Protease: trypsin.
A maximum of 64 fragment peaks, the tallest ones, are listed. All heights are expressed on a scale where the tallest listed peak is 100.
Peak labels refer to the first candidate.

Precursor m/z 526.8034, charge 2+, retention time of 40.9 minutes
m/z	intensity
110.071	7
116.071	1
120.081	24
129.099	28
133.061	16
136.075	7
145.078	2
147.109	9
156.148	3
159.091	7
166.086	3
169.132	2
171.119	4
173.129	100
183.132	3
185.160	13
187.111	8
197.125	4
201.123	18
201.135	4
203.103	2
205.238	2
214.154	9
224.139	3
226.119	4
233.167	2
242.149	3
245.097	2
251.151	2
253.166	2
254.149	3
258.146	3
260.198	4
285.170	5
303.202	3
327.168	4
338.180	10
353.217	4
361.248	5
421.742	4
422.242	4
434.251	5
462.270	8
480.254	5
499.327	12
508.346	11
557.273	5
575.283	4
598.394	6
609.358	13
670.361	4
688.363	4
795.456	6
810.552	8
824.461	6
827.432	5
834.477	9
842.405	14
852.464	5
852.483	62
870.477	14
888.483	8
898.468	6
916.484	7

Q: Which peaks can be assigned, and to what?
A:
260.198 → y2
361.248 → y3
609.358 → y5
795.456 → y7
852.483 → y8
201.123 → b2
258.146 → b3
834.477 → y8-H2O
327.168 → b4-H2O
888.483 → b9-H2O
173.129 → a2
203.103 → int(TT)
120.081 → imm. F

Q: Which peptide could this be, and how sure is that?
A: SLGSVFTTIK
Match confidence: 0.98